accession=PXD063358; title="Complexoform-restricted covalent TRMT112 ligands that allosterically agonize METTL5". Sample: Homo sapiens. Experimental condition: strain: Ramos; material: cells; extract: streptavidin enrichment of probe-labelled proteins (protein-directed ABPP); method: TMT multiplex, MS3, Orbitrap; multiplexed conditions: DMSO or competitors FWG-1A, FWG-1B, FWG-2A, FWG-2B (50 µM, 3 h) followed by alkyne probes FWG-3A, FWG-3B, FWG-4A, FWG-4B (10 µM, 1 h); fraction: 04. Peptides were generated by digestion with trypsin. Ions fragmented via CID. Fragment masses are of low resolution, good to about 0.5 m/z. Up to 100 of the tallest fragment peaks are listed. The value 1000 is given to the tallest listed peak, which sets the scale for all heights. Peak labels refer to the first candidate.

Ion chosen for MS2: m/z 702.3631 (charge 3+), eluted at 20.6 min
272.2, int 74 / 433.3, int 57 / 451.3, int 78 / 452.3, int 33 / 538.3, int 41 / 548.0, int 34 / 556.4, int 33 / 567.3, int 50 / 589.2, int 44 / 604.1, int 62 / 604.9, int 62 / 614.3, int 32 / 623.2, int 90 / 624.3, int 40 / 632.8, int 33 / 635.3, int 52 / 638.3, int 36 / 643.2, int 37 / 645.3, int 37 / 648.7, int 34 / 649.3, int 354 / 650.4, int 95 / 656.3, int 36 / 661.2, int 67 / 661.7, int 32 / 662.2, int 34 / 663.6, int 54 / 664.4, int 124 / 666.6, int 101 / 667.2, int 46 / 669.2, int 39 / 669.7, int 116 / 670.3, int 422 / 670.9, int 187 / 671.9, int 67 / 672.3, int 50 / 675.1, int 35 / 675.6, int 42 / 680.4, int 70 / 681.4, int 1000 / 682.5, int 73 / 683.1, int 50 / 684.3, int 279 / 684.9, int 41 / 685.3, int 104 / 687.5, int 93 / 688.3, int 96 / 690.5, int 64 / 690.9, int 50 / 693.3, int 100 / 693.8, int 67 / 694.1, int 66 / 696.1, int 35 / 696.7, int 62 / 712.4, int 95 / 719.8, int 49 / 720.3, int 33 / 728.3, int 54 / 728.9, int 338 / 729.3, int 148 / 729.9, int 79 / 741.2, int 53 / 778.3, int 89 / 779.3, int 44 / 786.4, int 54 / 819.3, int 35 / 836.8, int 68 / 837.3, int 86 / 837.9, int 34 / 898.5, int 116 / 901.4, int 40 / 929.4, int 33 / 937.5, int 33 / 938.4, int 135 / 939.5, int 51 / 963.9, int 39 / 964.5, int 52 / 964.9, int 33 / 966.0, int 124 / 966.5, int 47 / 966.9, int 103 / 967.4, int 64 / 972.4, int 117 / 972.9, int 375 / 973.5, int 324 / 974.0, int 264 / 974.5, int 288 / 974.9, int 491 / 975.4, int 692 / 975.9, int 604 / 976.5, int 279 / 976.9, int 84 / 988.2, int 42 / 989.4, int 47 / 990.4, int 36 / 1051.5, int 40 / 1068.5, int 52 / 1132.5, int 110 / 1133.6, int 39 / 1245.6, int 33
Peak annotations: 451.3 -> y1; 538.3 -> y2; 712.4 -> y4; 898.5 -> y6; 664.4 -> y9^2+; 728.9 -> y10^2+; 786.4 -> y11^2+; 837.3 -> y12^2+; 649.3 -> b3; 778.3 -> b4; 938.4 -> b5; 1051.5 -> b6; 688.3 -> b9-H2O^2+; 452.3 -> y1 isotope; 650.4 -> b3 isotope; 779.3 -> b4 isotope; 939.5 -> b5 isotope
Peptide: (tmtpro)-QTDEC(cam)IRGESSSK(tmtpro)
P(correct): 90%
Mods: a TMTpro tag on the N-terminus, carbamidomethylation on C5 and a TMTpro tag on K13; Molecular formula: C73[13C]14H147N21[15N]4O32S; Backbone bonds with an ion: 10 of 12; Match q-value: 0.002; Source protein: Rho guanine nucleotide exchange factor 6 (ARHGEF6, Q15052); Residues: 759-771; Measured neutral mass: 2104.067 Da; Residues whose order the peaks leave open: G8-E9